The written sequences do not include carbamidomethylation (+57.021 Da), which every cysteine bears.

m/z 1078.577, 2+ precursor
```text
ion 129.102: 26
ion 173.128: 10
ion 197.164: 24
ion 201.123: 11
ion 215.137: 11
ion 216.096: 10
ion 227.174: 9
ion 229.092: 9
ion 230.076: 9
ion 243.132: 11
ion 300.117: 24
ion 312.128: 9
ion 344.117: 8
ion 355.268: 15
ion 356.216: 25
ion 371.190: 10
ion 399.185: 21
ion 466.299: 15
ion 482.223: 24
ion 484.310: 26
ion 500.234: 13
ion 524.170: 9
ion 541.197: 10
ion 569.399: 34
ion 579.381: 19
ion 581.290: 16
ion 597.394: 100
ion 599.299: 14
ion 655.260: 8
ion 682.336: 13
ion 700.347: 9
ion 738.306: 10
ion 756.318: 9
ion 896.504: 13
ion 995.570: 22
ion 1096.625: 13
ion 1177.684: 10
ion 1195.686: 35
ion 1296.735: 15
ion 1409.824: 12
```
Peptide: KLLEIPSDVTVTLNDNNTVA, probable, 90%
Mods: none
Calculated monoisotopic mass: 2155.1372 Da
Explained intensity: 74%
Backbone bonds with an ion: 9 of 19
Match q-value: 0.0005
Protein match: Large ribosomal subunit protein uL6 (rplF, P46898)
Position in protein: 7-26
Species: Bacillus subtilis
Measured neutral mass: 2155.139 Da
Termini: one end was not made by the enzyme
Order not shown by the fragments: K1-L3, P6-D8, N14-A20
What each peak is:
```text
ion 129.102: 26 [n/a]
ion 173.128: 10 [int VT-CO]
ion 197.164: 24 [n/a]
ion 201.123: 11 [int VT]
ion 215.137: 11 [int TL]
ion 216.096: 10 [int NT]
ion 227.174: 9 [int LL]
ion 229.092: 9 [int NN]
ion 230.076: 9 [int ND]
ion 243.132: 11 [int LE]
ion 300.117: 24 [int PSD]
ion 312.128: 9 [n/a]
ion 344.117: 8 [int NDN]
ion 355.268: 15 [b3]
ion 356.216: 25 [int LLE]
ion 371.190: 10 [n/a]
ion 399.185: 21 [int PSDV]
ion 466.299: 15 [b4-H2O]
ion 482.223: 24 [n/a]
ion 484.310: 26 [b4]
ion 500.234: 13 [int PSDVT]
ion 524.170: 9 [n/a]
ion 541.197: 10 [n/a]
ion 569.399: 34 [a5]
ion 579.381: 19 [b5-H2O]
ion 581.290: 16 [n/a]
ion 597.394: 100 [b5]
ion 599.299: 14 [int PSDVTV]
ion 655.260: 8 [n/a]
ion 682.336: 13 [n/a]
ion 700.347: 9 [n/a]
ion 738.306: 10 [n/a]
ion 756.318: 9 [n/a]
ion 896.504: 13 [b8]
ion 995.570: 22 [b9]
ion 1096.625: 13 [b10]
ion 1177.684: 10 [b11-H2O]
ion 1195.686: 35 [b11]
ion 1296.735: 15 [b12]
ion 1409.824: 12 [b13]
```

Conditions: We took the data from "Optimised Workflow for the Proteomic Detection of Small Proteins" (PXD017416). The analysed material came from Bacillus subtilis subsp. subtilis str. 168. The sample: strain: 168 trp+; material: cells (intracellular proteins); extract: Lys-C digest; method: Q Exactive, HCD. Spectra were acquired by HCD fragmentation.